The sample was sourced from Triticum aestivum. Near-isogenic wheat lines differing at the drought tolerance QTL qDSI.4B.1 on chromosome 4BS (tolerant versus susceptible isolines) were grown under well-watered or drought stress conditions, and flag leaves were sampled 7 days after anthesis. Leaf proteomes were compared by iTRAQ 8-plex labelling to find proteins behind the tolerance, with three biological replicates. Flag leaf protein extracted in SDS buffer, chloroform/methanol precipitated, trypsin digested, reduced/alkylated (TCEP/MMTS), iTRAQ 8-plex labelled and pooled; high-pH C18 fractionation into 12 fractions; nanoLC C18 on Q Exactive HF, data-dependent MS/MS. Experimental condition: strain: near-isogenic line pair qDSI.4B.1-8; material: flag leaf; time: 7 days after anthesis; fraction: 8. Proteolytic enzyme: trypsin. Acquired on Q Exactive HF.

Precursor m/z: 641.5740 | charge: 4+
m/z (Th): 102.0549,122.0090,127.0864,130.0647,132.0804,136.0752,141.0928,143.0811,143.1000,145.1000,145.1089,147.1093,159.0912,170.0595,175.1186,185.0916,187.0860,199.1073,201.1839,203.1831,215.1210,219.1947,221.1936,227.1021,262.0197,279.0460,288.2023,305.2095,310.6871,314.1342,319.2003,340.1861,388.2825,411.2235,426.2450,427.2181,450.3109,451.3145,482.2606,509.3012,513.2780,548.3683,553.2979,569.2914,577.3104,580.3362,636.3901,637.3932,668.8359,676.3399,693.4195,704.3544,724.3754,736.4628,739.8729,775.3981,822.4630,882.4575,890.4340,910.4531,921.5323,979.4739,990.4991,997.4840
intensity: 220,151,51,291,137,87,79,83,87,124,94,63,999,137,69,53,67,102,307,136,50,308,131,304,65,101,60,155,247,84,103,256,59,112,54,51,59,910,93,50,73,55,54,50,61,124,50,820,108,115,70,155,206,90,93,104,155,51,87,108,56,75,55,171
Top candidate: AAC[Methylthio]K[iTRAQ8plex]WSPELAAAC[Methylthio]EVWK[iTRAQ8plex] (high, 99%)
Molecular formula: C100[13C]14H179N27[15N]2O29S4
Theoretical neutral mass: 2562.2717 Da
Mass error: -1.9 ppm
Intensity explained: 62%
Bond coverage: 11 of 16
Order taken from the database: C3-K4, P7-L9, C13-E14
Peak identities:
102.0549: imm(E)
143.0811: b2
159.0912: imm(W)
185.0916: internal-SP
199.1073: internal-PE-CO
227.1021: internal-PE
279.0460: internal-C[Methylthio]E
305.2095: tag ion
310.6871: y2-NH3++
314.1342: internal-SPE
319.2003: y2++
340.1861: internal-PEL
411.2235: internal-PELA
427.2181: internal-SPEL
451.3145: y1
482.2606: internal-PELAA
553.2979: internal-PELAAA
637.3932: y2
668.8359: b9++
704.3544: b10++
724.3754: b4
736.4628: y3
739.8729: b11++
775.3981: b12++
882.4575: a5
910.4531: b5
979.4739: b6-H2O
997.4840: b6